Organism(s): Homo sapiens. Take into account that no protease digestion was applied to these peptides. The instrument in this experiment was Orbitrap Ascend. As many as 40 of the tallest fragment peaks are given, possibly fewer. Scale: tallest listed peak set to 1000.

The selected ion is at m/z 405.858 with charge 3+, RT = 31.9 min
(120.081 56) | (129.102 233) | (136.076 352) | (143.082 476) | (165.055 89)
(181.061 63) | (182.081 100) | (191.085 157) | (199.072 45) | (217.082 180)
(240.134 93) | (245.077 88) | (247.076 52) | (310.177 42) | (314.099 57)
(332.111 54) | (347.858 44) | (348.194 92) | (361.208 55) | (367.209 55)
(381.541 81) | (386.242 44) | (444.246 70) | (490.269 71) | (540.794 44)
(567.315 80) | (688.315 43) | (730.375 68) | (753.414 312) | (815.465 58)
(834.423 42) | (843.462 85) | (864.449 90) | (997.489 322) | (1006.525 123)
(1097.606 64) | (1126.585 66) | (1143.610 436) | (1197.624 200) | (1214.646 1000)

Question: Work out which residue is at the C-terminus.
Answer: The residue is tyrosine (Y).

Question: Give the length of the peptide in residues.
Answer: Its length is 10 residues.

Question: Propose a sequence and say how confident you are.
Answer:
- SMDESVKEKY: confident

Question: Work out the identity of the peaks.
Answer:
immonium Y: 136.076
y1: 182.081
a2: 191.085
y2: 310.177
DES-H2O internal: 314.099
DES internal: 332.111
KEK internal: 386.242
ESVK internal: 444.246
y4: 567.315
y6: 753.414
y7-H2O: 864.449
y8: 997.489

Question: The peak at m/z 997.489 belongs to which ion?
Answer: At m/z 997.489: y8, corresponding to the last 8 residues (DESVKEKY), charge 1+.

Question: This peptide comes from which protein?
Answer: Kinesin-like protein KIF13B (KIF13B, Q9NQT8), residues 64 to 73.